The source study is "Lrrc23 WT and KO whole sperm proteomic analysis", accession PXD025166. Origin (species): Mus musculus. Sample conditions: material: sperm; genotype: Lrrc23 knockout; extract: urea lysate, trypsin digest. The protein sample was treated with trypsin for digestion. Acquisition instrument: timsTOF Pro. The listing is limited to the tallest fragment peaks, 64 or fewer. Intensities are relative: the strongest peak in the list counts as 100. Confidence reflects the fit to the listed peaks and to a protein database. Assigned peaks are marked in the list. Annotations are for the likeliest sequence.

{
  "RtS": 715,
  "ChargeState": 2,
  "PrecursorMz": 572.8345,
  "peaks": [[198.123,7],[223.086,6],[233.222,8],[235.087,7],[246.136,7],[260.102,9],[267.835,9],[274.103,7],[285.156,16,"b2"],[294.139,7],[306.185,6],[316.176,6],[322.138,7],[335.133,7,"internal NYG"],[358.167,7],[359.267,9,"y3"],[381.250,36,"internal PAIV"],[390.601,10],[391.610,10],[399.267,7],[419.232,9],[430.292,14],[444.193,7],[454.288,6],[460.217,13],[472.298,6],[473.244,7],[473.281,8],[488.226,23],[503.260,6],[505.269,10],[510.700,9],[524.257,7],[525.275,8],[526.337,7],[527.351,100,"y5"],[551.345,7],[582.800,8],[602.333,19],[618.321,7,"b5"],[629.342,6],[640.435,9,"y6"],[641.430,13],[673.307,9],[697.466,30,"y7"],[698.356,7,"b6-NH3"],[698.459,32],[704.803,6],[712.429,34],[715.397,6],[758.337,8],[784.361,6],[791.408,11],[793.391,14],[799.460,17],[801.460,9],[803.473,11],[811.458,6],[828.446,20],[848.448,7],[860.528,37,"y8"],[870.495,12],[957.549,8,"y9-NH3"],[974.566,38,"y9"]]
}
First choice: (cam)-LNYGIPAIVK (confidence 80%)